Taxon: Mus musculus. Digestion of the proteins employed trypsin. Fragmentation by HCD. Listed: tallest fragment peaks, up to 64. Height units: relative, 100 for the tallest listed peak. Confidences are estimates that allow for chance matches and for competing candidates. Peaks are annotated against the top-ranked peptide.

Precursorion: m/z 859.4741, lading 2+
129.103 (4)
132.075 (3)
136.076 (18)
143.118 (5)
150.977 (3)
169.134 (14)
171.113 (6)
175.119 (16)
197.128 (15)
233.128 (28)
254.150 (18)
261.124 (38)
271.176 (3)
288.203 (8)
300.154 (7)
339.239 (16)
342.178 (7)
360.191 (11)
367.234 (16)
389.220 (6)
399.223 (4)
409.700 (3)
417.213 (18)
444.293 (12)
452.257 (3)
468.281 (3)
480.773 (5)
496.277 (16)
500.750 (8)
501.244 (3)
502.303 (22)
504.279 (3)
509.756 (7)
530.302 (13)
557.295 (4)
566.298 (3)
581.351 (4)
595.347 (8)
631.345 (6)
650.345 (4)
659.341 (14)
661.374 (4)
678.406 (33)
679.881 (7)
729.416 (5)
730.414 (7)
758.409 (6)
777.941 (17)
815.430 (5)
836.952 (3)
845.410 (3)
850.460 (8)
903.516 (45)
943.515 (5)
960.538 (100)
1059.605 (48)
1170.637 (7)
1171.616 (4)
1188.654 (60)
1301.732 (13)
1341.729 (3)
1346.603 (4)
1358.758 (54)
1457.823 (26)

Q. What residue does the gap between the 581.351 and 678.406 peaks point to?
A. Gap of 97.055 observed, consistent with residue mass 97.053 for proline (P).

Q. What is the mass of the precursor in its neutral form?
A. 1716.934 Da [(m/z − 1.00728) × 2].

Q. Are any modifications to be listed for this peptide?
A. The answer is no.

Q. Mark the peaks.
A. 136.076 is Y immonium, 143.118 is int GI-CO, 169.134 is int PV-CO, 171.113 is int GI, 175.119 is y1, 197.128 is int PV, 233.128 is a2, 254.150 is int PVG, 261.124 is b2, 271.176 is y2-NH3, 288.203 is y2, 300.154 is int GIE, 342.178 is b3-H2O, 360.191 is b3, 367.234 is int PVGI, 389.220 is a4, 399.223 is int VGIE, 417.213 is b4, 444.293 is y4, 452.257 is y8 2+, 480.773 is y9 2+, 496.277 is int PVGIE, 502.303 is a5, 530.302 is b5, 581.351 is y5, 595.347 is int PVGIEV, 631.345 is a6, 659.341 is b6, 661.374 is y6-NH3, 678.406 is y6, 679.881 is y13 2+, 729.416 is y14 2+, 730.414 is a7, 758.409 is b7, 777.941 is y15 2+, 815.430 is b8, 850.460 is precursor-H2O 2+, 903.516 is y8, 943.515 is y9-NH3, 960.538 is y9, 1059.605 is y10, 1170.637 is y11-H2O, 1171.616 is y11-NH3, 1188.654 is y11, 1301.732 is y12, 1341.729 is y13-NH3, 1358.758 is y13, 1457.823 is y14

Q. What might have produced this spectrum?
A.
- YPVGIEVGPQPHGVLR - 0.99

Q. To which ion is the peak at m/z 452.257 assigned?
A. It is y8 2+ at m/z 452.257: the last 8 residues (PQPHGVLR), charge 2+.

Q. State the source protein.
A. Aspartoacylase (Aspa, Q8R3P0), residues 172 to 187.